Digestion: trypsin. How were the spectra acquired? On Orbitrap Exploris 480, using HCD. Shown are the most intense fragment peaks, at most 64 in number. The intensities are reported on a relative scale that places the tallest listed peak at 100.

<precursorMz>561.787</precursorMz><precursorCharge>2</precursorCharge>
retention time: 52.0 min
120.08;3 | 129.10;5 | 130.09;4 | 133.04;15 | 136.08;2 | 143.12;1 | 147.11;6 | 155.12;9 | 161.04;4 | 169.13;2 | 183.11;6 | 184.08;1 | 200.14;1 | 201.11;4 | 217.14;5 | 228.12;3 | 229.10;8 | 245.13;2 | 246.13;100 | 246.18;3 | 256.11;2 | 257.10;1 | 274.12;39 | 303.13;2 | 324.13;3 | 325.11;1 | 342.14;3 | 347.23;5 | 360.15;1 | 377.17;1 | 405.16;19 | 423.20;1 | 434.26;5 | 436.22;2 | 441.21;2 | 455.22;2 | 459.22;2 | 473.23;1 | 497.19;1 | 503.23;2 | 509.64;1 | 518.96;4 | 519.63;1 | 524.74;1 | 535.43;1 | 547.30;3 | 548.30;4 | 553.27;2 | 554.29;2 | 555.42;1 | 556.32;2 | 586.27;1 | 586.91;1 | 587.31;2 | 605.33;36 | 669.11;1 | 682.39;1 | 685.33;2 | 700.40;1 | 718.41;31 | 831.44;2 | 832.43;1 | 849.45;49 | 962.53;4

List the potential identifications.
* C(cam)LMIGNSTVK 99%

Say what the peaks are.
129.10 is y(1)-H2O | 130.09 is y(1)-NH3 | 133.04 is a(1) | 147.11 is y(1) | 217.14 is internal-LM-CO | 245.13 is internal-LM | 246.13 is a(2) | 246.18 is y(2) | 256.11 is b(2)-H2O | 274.12 is b(2) | 303.13 is internal-NST | 347.23 is y(3) | 360.15 is internal-GNST | 377.17 is a(3) | 405.16 is b(3) | 434.26 is y(4) | 548.30 is y(5) | 553.27 is p-NH3 2+ | 587.31 is y(6)-H2O | 605.33 is y(6) | 700.40 is y(7)-H2O | 718.41 is y(7) | 831.44 is y(8)-H2O | 832.43 is y(8)-NH3 | 849.45 is y(8) | 962.53 is y(9)